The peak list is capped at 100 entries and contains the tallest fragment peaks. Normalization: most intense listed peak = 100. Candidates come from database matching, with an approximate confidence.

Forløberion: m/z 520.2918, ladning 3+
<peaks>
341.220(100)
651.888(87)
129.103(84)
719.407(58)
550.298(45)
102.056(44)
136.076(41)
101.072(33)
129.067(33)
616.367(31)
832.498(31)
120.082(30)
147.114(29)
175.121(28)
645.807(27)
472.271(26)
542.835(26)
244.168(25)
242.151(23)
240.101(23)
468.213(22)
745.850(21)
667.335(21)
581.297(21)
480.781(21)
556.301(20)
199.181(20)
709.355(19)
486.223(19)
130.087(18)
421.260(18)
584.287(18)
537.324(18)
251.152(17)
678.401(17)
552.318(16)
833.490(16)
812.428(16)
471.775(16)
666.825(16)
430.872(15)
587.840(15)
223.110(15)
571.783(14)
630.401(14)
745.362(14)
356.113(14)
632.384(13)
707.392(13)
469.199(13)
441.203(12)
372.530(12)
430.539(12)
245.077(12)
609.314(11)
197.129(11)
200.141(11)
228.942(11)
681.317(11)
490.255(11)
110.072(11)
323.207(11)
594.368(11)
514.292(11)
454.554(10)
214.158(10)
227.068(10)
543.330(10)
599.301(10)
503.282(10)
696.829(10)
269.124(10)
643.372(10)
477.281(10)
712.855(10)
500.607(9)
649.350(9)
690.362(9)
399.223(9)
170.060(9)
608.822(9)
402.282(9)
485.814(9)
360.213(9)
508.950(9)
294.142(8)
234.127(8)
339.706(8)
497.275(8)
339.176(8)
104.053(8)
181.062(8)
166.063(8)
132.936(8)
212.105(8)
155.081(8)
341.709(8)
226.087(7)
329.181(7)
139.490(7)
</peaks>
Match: QDELLQISYKPPK
Certainty: 99%
Theoretical neutral mass: 1557.8403 Da; Error: +8.5 ppm; Share of listed intensity explained: 42%; Backbone bonds with an ion: 8 of 12; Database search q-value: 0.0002; Precursor neutral mass: 1557.854 Da
Annotation:
a1 101.072
imm(E) 102.056
y1-H2O 129.103
y1-NH3 130.087
imm(Y) 136.076
y1 147.114
b2-H2O 226.087
b2-NH3 227.068
y2 244.168
y3-H2O 323.207
internal QIS 329.181
y3 341.220
b3-NH3 356.113
y6^2 360.213
b4-H2O 468.213
b4-NH3 469.199
y8-H2O^2 471.775
y8-NH3^2 472.271
y8^2 480.781
b4 486.223
precursor-H2O^3 514.292
y9^2 537.324
b5-H2O 581.297
b5 599.301
y5 632.384
b11-H2O^2 649.350
y12-NH3^2 707.392
b6-H2O 709.355
y6 719.407
y7 832.498

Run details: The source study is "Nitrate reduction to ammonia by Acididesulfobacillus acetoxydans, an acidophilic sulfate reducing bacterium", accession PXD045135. The specimen is from Acididesulfobacillus acetoxydans. Conditions of this sample: strain: DSM 29876; material: cells; medium: anoxic basal medium with glycerol and yeast extract; time: mid-exponential phase; treatment: sulfate as electron acceptor (20 mM sulfate). Digestion enzyme: trypsin. How were the spectra acquired? On Orbitrap Exploris 480, using HCD.